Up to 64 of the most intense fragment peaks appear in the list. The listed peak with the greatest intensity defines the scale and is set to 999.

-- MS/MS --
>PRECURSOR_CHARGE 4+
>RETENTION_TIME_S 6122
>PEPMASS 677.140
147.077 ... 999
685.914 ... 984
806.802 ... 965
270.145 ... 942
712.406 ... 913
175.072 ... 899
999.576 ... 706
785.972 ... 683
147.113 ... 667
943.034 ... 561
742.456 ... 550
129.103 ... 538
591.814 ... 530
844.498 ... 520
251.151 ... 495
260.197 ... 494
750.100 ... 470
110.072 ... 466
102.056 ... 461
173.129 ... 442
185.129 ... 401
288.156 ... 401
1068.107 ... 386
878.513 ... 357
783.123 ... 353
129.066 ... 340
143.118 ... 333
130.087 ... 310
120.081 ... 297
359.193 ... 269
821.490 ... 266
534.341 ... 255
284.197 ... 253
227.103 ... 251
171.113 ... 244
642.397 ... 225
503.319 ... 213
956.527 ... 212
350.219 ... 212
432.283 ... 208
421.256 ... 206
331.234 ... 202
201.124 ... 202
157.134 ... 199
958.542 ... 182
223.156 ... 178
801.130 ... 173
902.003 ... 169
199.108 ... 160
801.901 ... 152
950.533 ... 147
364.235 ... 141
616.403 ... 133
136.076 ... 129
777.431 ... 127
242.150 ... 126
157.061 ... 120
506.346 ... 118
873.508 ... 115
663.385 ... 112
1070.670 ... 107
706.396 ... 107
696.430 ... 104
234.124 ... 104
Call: SSLAVLHLENASLSGRPLMLLATALK (very high)
Mods: none; Molecular formula: C120H209N33O35S; Backbone bonds with an ion: 20 of 25; Protein: Protein phosphatase 1 regulatory subunit 37 (PPP1R37, O75864); Position in protein: 219-244; Taxon: Homo sapiens; Order taken from the database: N10-A11, G15-R16, P17-L20
Annotation: immonium E (102.056) | immonium H (110.072) | y1-18 (129.103) | y1-17 (130.087) | AV-28 internal (143.118) | a2 (147.077) | y1 (147.113) | b2-18 (157.061) | LA-28 internal (157.134) | AV internal (171.113) | SL-28 internal (173.129) | b2 (175.072) | LA internal (185.129) | SL internal (201.124) | LH-28 internal (223.156) | LH internal (251.151) | y2 (260.197) | b3-18 (270.145) | LAV internal (284.197) | b3 (288.156) | y3 (331.234) | VLH internal (350.219) | b4 (359.193) | LHL internal (364.235) | AVLH internal (421.256) | y4 (432.283) | y5 (503.319) | y6 (616.403) | y12^2+ (642.397) | y13^2+ (685.914) | y20^3+ (712.406) | y14^2+ (742.456) | y21^3+ (750.100) | y22^3+ (783.123) | y15^2+ (785.972) | y23^3+ (806.802) | b8 (821.490) | y24^3+ (844.498) | y25^3+ (873.508) | y17^2+ (878.513) | y18^2+ (943.034) | b9 (950.533) | y19^2+ (999.576) | y20^2+ (1068.107) | y10 (1070.670)

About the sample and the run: Taxonomy: Homo sapiens. Sample details: material: bladder tissue; method: LC-MS/MS, Q Exactive HF. Proteins were cut into peptides with trypsin. The spectra were recorded with HCD fragmentation.